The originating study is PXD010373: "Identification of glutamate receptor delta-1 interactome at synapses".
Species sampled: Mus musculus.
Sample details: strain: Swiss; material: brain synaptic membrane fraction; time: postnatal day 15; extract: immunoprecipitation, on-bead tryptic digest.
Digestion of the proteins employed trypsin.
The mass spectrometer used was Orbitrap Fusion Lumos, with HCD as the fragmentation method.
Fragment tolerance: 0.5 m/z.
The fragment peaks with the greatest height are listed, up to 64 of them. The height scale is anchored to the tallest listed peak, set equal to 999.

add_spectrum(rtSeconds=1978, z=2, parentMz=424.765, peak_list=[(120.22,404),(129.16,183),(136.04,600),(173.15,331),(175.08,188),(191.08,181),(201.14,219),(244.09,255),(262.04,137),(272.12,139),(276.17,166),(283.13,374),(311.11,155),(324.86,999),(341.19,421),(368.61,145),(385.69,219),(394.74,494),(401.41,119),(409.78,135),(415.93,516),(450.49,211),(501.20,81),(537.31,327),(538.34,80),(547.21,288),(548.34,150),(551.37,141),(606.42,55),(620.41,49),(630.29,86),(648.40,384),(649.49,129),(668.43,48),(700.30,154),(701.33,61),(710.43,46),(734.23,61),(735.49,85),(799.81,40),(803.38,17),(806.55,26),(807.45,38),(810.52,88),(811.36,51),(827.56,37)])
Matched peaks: 244.09 = y2 +PK, 341.19 = y3 +P, 551.37 = y5 +PL, 276.17 = y5++, 648.40 = y6 +P, 324.86 = y6++, 735.49 = y7 +S, 201.14 = b2 +LS, 129.16 = y1-H2O, 173.15 = a2, 415.93 = precursor-H2O++, 649.49 = y6 13C
Putative peptide: LSPPLPPK
Match confidence: 99%
PTMs: none | Chemical formula: C41H69N9O10 | Calculated monoisotopic mass: 847.5167 Da | Protein: Phosphatase and actin regulator 1 (Phactr1, Q2M3X8) | Position in protein: 236-243 | Protein's organism: Mus musculus | Measured neutral mass: 847.515 Da